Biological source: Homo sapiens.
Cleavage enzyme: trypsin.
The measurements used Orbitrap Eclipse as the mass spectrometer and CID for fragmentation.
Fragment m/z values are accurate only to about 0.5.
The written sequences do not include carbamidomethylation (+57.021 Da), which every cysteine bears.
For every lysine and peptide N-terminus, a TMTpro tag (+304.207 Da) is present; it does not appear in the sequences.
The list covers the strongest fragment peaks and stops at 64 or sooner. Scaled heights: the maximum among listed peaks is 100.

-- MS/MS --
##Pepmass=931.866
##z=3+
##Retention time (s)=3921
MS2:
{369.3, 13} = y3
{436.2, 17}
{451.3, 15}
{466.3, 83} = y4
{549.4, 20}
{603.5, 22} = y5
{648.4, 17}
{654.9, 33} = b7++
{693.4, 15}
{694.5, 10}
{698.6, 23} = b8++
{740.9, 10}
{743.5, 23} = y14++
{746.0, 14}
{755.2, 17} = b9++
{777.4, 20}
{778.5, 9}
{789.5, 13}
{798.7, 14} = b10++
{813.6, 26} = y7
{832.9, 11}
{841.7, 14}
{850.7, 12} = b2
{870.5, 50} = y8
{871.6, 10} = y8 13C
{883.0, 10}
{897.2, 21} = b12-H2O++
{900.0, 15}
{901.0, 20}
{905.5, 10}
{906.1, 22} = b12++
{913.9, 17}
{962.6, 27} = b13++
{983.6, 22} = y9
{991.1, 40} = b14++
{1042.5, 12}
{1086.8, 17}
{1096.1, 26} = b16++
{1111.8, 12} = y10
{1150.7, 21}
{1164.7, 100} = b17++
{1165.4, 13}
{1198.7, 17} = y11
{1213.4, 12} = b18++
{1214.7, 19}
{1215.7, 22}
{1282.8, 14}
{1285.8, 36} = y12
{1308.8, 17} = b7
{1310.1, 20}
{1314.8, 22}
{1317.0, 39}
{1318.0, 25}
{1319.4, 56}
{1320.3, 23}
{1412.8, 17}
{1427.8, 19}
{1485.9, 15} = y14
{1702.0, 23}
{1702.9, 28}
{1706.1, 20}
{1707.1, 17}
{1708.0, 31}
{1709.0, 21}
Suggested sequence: KLASQGDSISSQLGPIHPPPR - 99%
Calculated mass: 2792.5794 Da; Intensity explained: 48%; Bond coverage: 12 of 20; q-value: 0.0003; From protein: Far upstream element-binding protein 2 (KHSRP, Q92945); Taxon: Homo sapiens; Residues whose order the peaks leave open: K1-L2, A3-D7, P15-I16, P19-R21